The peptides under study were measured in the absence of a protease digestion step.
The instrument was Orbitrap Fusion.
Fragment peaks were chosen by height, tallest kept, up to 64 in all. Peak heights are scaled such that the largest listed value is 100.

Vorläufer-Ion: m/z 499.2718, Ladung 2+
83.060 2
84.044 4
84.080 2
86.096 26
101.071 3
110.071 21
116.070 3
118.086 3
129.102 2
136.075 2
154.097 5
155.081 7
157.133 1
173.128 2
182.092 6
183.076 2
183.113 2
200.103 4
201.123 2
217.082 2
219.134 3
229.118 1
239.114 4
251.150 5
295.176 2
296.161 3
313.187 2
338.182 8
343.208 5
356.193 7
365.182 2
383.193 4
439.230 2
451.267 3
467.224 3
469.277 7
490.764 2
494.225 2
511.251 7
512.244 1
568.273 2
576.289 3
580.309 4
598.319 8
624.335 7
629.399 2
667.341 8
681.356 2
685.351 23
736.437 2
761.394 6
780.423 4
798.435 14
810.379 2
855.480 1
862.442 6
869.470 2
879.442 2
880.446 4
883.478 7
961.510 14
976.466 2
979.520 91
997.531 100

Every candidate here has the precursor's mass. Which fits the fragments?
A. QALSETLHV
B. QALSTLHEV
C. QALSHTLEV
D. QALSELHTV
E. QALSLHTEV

D. Matched ions (b and y): 9 for A, 8 for B, 8 for C, 11 for D and 8 for E.

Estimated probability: 99%
Peaks accounted for: 84.044 (imm. E-H2O); 86.096 (imm. L/I); 101.071 (a1); 110.071 (imm. H); 118.086 (y1); 182.092 (b2-H2O); 183.076 (b2-NH3); 200.103 (b2); 201.123 (y2-H2O); 217.082 (int SE); 219.134 (y2); 239.114 (int HT); 251.150 (int LH); 295.176 (b3-H2O); 296.161 (b3-NH3); 313.187 (b3); 338.182 (y3-H2O); 356.193 (y3); 383.193 (b4-NH3); 451.267 (y4-H2O); 467.224 (int SELH); 469.277 (y4); 511.251 (b5-H2O); 580.309 (y5-H2O); 598.319 (y5); 624.335 (b6-H2O); 667.341 (y6-H2O); 685.351 (y6); 761.394 (b7-H2O); 780.423 (y7-H2O); 798.435 (y7); 862.442 (b8-H2O); 869.470 (y8); 880.446 (b8); 997.531 (prec)